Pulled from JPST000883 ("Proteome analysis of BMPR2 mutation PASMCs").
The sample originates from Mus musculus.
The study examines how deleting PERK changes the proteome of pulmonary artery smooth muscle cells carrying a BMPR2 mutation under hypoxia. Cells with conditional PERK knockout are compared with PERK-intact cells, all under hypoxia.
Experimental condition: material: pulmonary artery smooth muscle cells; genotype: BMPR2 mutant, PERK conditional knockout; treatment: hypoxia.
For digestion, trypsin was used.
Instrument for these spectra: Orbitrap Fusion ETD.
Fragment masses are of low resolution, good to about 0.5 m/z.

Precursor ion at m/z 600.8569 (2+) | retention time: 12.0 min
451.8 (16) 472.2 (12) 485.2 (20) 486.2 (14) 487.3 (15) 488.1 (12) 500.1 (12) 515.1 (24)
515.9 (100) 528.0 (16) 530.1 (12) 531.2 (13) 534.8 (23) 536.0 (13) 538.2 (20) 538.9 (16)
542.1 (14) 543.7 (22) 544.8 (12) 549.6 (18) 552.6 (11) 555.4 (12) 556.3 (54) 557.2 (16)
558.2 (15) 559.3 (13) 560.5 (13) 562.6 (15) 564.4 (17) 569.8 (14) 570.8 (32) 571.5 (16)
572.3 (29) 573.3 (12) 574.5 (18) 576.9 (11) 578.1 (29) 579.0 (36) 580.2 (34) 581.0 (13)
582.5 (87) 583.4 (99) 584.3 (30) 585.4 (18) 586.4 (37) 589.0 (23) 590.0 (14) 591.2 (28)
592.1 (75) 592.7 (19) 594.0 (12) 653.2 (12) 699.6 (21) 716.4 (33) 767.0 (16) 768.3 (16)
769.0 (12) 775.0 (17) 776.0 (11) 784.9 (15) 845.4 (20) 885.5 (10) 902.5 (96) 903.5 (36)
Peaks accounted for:
716.4,y6
845.4,y7
902.5,y8
515.9,y9^2
485.2,b5
572.3,b6 or y10^2
885.5,y8-NH3 or a9
592.1,p-H2O^2
903.5,y8 isotope
Match: GLKGESVNKLR [99%]
Mass error: +0.5 ppm
Matched intensity: 27%
Cleavages seen: 4 of 10
Observed mass: 1199.699 Da
Residues whose order the peaks leave open: G1-L2, S6-R11